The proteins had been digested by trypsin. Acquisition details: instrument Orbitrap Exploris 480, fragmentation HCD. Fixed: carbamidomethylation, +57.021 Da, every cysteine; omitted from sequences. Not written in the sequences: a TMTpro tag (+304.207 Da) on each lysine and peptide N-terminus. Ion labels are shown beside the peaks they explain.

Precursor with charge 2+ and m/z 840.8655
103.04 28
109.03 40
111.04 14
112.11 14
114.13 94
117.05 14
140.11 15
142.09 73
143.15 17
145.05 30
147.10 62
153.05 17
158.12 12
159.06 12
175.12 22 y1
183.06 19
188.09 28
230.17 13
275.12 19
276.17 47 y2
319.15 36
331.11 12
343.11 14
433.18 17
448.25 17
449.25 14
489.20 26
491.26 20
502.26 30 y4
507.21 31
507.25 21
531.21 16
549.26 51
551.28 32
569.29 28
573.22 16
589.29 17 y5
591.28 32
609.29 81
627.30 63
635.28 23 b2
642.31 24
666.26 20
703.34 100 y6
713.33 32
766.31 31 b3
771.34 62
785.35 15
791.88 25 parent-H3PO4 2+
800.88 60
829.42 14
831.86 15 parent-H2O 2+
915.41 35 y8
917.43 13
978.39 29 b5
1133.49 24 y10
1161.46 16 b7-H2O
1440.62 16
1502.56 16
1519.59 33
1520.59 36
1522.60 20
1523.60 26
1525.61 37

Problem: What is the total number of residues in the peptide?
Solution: Residue count: 11.

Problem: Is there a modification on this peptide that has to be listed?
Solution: Yes. What should be reported: phosphorylation on Y1.

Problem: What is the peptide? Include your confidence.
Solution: Y[Phospho]SMPDNSPETR [high, 99%]

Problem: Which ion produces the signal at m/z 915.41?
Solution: The m/z 915.41 peak is y8, meaning the last 8 residues (PDNSPETR), charge 1+.